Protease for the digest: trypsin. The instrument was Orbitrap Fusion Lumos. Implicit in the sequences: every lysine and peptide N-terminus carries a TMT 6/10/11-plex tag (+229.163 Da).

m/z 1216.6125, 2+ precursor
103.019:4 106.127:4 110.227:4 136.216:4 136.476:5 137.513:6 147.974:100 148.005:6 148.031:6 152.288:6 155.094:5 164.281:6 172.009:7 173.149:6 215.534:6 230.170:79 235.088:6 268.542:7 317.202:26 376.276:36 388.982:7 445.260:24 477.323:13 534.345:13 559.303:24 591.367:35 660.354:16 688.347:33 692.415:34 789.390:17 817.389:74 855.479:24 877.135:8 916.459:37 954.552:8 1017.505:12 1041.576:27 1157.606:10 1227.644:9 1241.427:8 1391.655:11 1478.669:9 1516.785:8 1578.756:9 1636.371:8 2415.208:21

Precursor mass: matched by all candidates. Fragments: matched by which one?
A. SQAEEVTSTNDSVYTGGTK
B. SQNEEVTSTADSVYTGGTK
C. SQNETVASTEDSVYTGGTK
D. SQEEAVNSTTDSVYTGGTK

The peptide is SQNEEVTSTADSVYTGGTK (B).

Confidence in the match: 99%
Peaks accounted for: {"whole tag": 230.170, "b1": 317.202, "y1": 376.276, "b2": 445.260, "y2": 477.323, "y3": 534.345, "b3": 559.303, "y4": 591.367, "a4": 660.354, "b4": 688.347, "y5": 692.415, "a5": 789.390, "b5": 817.389, "y6": 855.479, "b6": 916.459, "y7": 954.552, "b7": 1017.505, "y8": 1041.576, "y10": 1227.644, "b11": 1391.655, "b12": 1478.669}